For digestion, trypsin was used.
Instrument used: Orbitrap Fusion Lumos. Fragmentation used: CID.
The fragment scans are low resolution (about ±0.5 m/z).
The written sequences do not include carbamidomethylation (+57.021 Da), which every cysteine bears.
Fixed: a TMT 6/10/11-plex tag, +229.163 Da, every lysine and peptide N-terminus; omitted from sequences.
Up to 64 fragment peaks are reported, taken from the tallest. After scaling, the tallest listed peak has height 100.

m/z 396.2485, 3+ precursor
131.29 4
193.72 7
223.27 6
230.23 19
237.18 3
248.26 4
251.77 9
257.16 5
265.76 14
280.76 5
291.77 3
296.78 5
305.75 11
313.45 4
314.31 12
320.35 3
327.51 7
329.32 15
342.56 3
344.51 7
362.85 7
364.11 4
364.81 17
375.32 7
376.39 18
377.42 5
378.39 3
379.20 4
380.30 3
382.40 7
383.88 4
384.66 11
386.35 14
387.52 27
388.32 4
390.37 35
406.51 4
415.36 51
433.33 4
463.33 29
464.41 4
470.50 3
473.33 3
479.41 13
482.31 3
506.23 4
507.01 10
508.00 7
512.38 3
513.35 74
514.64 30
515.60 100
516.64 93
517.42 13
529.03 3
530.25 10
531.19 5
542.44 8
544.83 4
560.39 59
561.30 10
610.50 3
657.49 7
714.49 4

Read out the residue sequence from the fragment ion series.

The precursor m/z of 396.2485 at charge 3+ translates to a neutral mass of 1185.724 Da.

Start at 19.018 (water plus a proton) and follow the y series from the C-terminus:
y1 376.39: +357.37 = K(+229.16)
y2 463.33: +86.94 = S
y3 560.39: +97.06 = P
y4 657.49: +97.10 = P
y5 714.49: +57.00 = G
End of the y ladder to MH+: 472.24 = a gap that may be D + Q, or E + N, or G + W, or R + S, after taking off the terminal +229.16 (this step gives no order)

b ladder, read from the N-terminal end, beginning with a proton (1.007):
b1 386.35: +385.34 = R with the terminal +229.16
b2 473.33: +86.98 = S
b3 530.25: +56.92 = G

The matched peptide is RSGPPSK, calculated mass 1185.724 Da.

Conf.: 0.99
Fragment annotation: 376.39 (y1), 463.33 (y2), 560.39 (y3), 657.49 (y4), 329.32 (y4++), 714.49 (y5), 386.35 (b1), 473.33 (b2), 530.25 (b3), 265.76 (b3++), 314.31 (b4++), 542.44 (y3-H2O), 512.38 (b3-H2O), 513.35 (b3-NH3), 390.37 (precursor-H2O+++), 377.42 (y1 isotope), 464.41 (y2 isotope), 561.30 (y3 isotope)